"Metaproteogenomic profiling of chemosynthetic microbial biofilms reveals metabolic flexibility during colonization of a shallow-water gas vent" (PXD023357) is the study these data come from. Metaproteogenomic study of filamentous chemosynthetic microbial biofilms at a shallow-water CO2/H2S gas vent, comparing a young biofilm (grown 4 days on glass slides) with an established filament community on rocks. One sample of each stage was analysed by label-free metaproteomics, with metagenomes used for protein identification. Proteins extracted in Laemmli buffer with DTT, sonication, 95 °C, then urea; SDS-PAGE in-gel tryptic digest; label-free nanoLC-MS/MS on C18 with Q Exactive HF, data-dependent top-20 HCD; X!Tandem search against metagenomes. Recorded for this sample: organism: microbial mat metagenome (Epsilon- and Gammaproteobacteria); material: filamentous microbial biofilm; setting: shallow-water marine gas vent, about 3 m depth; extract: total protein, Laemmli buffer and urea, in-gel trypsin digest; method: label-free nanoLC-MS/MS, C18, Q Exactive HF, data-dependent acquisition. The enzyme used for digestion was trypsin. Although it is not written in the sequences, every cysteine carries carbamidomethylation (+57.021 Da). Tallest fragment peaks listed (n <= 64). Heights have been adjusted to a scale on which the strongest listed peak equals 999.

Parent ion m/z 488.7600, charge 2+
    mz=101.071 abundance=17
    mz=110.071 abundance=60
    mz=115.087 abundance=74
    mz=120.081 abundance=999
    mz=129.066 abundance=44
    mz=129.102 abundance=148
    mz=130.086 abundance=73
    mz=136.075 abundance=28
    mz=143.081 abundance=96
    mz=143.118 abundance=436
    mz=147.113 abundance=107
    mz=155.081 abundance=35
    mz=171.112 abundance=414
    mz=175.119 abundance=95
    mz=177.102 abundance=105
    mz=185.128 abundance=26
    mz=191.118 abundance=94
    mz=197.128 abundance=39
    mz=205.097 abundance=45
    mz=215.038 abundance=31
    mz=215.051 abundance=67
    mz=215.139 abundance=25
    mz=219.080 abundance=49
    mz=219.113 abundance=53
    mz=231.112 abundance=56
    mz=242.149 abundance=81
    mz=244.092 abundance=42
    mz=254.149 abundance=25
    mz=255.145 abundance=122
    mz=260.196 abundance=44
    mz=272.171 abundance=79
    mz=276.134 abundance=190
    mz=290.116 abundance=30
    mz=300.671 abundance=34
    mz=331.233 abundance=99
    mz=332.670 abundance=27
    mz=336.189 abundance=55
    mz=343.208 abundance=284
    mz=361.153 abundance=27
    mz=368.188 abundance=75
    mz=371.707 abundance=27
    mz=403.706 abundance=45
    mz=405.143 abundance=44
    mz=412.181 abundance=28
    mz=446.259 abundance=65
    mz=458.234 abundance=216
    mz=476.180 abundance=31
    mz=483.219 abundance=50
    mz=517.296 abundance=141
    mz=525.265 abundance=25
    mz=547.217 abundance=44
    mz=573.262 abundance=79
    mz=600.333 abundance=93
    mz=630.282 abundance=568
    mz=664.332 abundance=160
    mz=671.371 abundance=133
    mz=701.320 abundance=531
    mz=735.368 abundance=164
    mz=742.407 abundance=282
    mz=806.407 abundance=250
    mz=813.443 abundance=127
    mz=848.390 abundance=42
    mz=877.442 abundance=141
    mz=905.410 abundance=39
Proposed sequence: VAAAM(ox)ADALK 99%
Formula: C41H73N11O14S
Calculated mass: 975.5059 Da
Precursor mass error: -0.5 ppm
Explained intensity: 43%
Bond coverage: 9 of 9
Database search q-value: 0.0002
Observed mass: 975.505 Da
Marked peaks: [(129.10, "y1-H2O"), (130.09, "y1-NH3"), (143.12, "a2"), (147.11, "y1"), (171.11, "b2"), (242.15, "b3"), (260.20, "y2"), (290.12, "int. AAM(ox)"), (300.67, "y6-CH4SO^2"), (331.23, "y3"), (332.67, "y6^2"), (336.19, "y7-CH4SO^2"), (361.15, "int. AAAM(ox)"), (368.19, "y7^2"), (371.71, "y8-CH4SO^2"), (403.71, "y8^2"), (405.14, "int. AM(ox)AD"), (446.26, "y4"), (517.30, "y5"), (600.33, "y6-CH4SO"), (664.33, "y6"), (671.37, "y7-CH4SO"), (735.37, "y7"), (742.41, "y8-CH4SO"), (806.41, "y8"), (813.44, "y9-CH4SO"), (877.44, "y9")]